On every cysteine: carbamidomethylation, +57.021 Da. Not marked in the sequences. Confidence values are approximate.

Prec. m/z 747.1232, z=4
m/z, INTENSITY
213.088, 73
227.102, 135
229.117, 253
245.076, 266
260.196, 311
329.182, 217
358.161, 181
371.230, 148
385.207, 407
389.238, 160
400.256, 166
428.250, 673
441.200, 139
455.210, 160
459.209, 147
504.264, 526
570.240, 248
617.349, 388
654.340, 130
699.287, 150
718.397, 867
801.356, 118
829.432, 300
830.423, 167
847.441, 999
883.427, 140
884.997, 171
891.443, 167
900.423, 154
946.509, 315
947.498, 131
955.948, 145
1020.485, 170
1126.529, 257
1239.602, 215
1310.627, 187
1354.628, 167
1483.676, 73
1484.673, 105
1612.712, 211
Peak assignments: 227.10 is PE internal | 229.12 is EV internal | 245.08 is DE internal | 260.20 is y2 | 329.18 is b3 | 358.16 is ELD internal | 371.23 is y3-H2O | 389.24 is y3 | 400.26 is a4 | 428.25 is b4 | 455.21 is EVPE internal | 459.21 is EVET internal | 504.26 is y4 | 570.24 is PELDD internal | 617.35 is y5 | 654.34 is b6 | 718.40 is y6 | 829.43 is y7-H2O | 847.44 is y7 | 891.44 is b16 2+ | 946.51 is y8 | 1020.49 is b18 2+ | 1126.53 is b10 | 1239.60 is b11 | 1354.63 is b24-H2O 2+
Best match: AKEVPELDDELAKDIDEEVETLDELK - 99%
PTMs: none
Formula: C128H209N29O52
Calculated mass: 2984.4601 Da
Cleavages seen: 13 of 25
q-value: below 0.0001
Measured neutral mass: 2984.464 Da

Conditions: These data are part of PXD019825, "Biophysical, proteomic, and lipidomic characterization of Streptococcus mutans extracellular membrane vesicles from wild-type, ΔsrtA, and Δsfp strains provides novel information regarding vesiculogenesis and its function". The sample was prepared from Streptococcus mutans serotype C. Experimental condition: material: cytoplasmic membrane; medium: Terleckyj defined medium; genotype: srtA deletion. Proteins were cut into peptides with trypsin. MS used: Q Exactive HF.